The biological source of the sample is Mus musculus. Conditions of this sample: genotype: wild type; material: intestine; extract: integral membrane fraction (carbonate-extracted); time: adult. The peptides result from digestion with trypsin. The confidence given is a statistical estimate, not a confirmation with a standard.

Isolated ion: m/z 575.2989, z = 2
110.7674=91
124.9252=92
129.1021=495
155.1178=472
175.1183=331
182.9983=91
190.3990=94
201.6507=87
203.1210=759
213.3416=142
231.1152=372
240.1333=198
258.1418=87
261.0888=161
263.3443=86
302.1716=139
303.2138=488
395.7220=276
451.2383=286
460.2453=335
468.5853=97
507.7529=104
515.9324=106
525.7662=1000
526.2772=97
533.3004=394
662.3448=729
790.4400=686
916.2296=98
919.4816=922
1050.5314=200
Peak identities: 175.1183 [y1 +R]; 303.2138 [y2 +K]; 533.3004 [y4 +TE]; 662.3448 [y5 +E]; 790.4400 [y6 +K]; 395.7220 [y6(2+)]; 919.4816 [y7 +E]; 460.2453 [y7(2+)]; 1050.5314 [y8 +M]; 525.7662 [y8(2+)]; 231.1152 [b2 +VM]; 451.2383 [y7-H2O(2+)]; 203.1210 [a2]; 240.1333 [EK-H2O internal]; 258.1418 [EK internal]; 261.0888 [ME internal]
Shortlist: {"VMEKETEKR": "confident"}
Elemental formula: C47H84N14O17S
Theoretical neutral mass: 1148.5860 Da
Matched intensity: 76%
Protein match: Erlin-1 (Erlin1, Q91X78)
Organism: Mus musculus
Neutral mass: 1148.583 Da